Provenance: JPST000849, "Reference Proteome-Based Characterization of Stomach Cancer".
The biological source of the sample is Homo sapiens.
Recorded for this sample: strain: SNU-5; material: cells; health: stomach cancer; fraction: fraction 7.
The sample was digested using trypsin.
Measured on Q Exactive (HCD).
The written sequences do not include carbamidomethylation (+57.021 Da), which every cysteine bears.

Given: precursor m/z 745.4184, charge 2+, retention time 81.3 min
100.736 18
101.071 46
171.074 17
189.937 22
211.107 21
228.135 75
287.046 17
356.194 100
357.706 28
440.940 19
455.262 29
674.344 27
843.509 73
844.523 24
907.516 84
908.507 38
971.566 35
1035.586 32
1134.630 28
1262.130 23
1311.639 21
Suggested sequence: VQQVQPAM(ox)QAVIR(+6) - highly likely
Modified residues: oxidation on M8 and a heavy SILAC label on R13
Elemental formula: C57[13C]6H110N20O19S
Theoretical neutral mass: 1488.8178 Da
Precursor error: +3.0 ppm
Bonds covered: 4 of 12
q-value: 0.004
Source protein: Protein Niban 2 (NIBAN2, Q96TA1)
Protein positions: 294-306
Observed mass: 1488.822 Da
Order not shown by the fragments: V1-Q2, P6-R13
Fragment ions:
y8: 907.516
b2: 228.135
b3: 356.194
b4: 455.262
b2-NH3: 211.107
imm Q: 101.071